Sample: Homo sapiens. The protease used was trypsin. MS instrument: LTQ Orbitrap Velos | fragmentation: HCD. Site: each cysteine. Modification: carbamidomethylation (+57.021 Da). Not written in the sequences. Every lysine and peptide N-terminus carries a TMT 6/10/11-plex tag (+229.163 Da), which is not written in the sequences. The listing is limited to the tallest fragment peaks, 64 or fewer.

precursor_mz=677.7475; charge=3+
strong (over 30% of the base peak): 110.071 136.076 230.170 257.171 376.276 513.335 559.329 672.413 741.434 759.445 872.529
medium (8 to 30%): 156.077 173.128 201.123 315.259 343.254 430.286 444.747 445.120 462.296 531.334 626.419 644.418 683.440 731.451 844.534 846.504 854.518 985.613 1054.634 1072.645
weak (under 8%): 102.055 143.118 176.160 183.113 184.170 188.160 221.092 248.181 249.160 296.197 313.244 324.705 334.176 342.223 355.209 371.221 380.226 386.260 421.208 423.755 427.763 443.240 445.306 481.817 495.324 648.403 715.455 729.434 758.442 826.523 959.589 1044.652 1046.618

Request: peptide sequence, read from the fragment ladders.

The 3+ precursor at m/z 677.7475 corresponds to a neutral mass of 2030.221 Da.

y ladder as read from the C-terminus, with water plus a proton (19.018) as the base:
y1 376.276: +357.258 = K(+229.16)
y2 513.335: +137.059 = H
y3 626.419: +113.084 = L/I
y4 683.440: +57.021 = G
y5 846.504: +163.064 = Y
y6 959.589: +113.085 = L/I
y7 1046.618: +87.029 = S
From: last y ion; to: whole peptide (MH+); difference: 984.61 = a gap, not read here

For the b series, read from the N-terminus and start from a proton (1.007):
b1 343.254: +342.247 = L/I with the terminal +229.16
b2 430.286: +87.032 = S
b3 559.329: +129.043 = E
b4 672.413: +113.084 = L/I
b5 759.445: +87.032 = S
b6 872.529: +113.084 = L/I
b7 985.613: +113.084 = L/I
b8 1072.645: +87.032 = S

We match the spectrum to LSELSLLSLYGIHK, calculated mass 2030.218 Da. The steps do not tell L from I, so the letters chosen there are not shown by the ladders.

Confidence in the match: 0.99
Ion assignments: 102.06 -> imm. E; 110.07 -> imm. H; 136.08 -> imm. Y; 173.13 -> int. LS-CO; 183.11 -> int. LS-H2O; 201.12 -> int. LS; 221.09 -> int. YG; 230.17 -> cleaved tag; 257.17 -> y2++; 315.26 -> a1+; 334.18 -> int. LYG; 342.22 -> y4++; 343.25 -> b1+; 376.28 -> y1+; 421.21 -> int. SLYG; 423.76 -> y5++; 430.29 -> b2+; 495.32 -> y2-H2O+; 513.34 -> y2+; 531.33 -> a3+; 559.33 -> b3+; 626.42 -> y3+; 644.42 -> a4+; 672.41 -> b4+; 683.44 -> y4+; 731.45 -> a5+; 741.43 -> b5-H2O+; 759.45 -> b5+; 844.53 -> a6+; 846.50 -> y5+; 854.52 -> b6-H2O+; 872.53 -> b6+; 959.59 -> y6+; 985.61 -> b7+; 1044.65 -> a8+; 1046.62 -> y7+; 1054.63 -> b8-H2O+; 1072.65 -> b8+